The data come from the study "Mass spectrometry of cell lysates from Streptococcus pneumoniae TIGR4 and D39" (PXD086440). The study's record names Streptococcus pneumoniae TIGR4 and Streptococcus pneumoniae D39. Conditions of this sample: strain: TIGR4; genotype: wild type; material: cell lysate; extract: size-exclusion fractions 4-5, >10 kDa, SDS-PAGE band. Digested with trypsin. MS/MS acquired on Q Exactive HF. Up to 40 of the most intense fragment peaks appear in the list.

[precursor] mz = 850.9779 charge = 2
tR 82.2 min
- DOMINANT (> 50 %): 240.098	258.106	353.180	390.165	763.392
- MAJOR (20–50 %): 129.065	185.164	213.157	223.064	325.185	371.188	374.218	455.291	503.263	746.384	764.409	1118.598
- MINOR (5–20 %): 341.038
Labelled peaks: 763.392 [y(6)]; 503.263 [y(8)++]; 1118.598 [y(9)]; 258.106 [b(2)]; 371.188 [b(3)]; 240.098 [b(2)-H2O]; 353.180 [b(3)-H2O]; 185.164 [internal-IV-CO]; 213.157 [internal-IV]; 390.165 [internal-PYE]
Likeliest peptide: EQIVIIEIPYEINK
ID confidence: good
Formula: C79H129N17O24
Explained intensity: 72%
Bonds covered: 5 of 13
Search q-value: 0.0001
Source protein: DNA topoisomerase 4 subunit A (parC, P72525)
Protein positions: 252-265
Species: Streptococcus pneumoniae
Neutral mass: 1699.941 Da
Residues whose order the peaks leave open: E1-Q2, V4-I5, E7-I8, P9-K14